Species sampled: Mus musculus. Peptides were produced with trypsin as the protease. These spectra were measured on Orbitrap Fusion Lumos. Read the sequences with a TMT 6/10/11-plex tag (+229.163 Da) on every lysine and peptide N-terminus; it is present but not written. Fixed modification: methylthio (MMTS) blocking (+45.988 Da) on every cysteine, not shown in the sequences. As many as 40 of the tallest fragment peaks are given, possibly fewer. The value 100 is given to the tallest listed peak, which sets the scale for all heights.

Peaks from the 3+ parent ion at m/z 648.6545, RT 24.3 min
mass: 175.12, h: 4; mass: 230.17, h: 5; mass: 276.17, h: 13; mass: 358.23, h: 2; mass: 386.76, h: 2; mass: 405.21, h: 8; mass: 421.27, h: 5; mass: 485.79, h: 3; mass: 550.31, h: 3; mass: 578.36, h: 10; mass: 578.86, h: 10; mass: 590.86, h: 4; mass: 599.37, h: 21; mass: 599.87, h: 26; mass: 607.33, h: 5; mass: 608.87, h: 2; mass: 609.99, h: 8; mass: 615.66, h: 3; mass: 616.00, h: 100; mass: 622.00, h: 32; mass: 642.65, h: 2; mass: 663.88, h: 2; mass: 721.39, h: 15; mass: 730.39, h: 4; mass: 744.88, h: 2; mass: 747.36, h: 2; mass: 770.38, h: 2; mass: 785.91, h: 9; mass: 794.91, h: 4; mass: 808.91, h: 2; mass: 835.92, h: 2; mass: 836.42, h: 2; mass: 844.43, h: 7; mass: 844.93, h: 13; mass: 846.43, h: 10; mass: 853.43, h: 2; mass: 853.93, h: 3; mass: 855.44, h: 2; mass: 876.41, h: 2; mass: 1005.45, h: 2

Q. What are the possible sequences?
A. QKGS[Phospho]EENLDETR - confident

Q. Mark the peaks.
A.
* 616.00 = parent-H3PO4(3+)
* 721.39 = b9-H3PO4(2+)
* 276.17 = y2
* 785.91 = b10-H3PO4(2+)
* 405.21 = y3
* 421.27 = b4-H3PO4(2+)
* 607.33 = b7-H3PO4(2+)
* 230.17 = cleaved tag
* 175.12 = y1
* 485.79 = b5-H3PO4(2+)
* 550.31 = b6-H3PO4(2+)
* 876.41 = y7
* 747.36 = y6
* 642.65 = parent-H2O(3+)
* 744.88 = y11-H3PO4(2+)
* 1005.45 = y8
* 358.23 = b1
* 663.88 = b8-H3PO4(2+)
* 770.38 = b9(2+)
* 386.76 = b3(2+)